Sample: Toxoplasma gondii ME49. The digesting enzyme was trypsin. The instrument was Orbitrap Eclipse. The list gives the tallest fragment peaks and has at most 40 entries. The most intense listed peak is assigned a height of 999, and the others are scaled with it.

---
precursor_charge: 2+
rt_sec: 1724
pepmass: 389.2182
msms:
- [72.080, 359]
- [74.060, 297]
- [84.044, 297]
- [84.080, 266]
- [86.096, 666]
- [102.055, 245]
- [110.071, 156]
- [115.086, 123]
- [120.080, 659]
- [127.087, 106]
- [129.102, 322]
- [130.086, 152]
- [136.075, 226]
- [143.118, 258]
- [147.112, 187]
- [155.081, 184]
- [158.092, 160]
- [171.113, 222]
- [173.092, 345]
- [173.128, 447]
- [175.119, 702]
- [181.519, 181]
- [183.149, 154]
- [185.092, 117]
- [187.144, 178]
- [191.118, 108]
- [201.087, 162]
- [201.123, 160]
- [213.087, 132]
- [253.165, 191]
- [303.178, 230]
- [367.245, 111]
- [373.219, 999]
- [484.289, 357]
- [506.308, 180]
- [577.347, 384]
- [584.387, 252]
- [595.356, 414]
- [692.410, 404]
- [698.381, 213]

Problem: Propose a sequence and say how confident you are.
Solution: AEAAFLR, good, 95%

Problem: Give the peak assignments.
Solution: 175.119: y1, 506.308: y4, 577.347: y5, 201.087: b2, 158.092: y1-NH3, 173.092: a2, 84.044: immonium E-H2O, 86.096: immonium L/I, 102.055: immonium E, 120.080: immonium F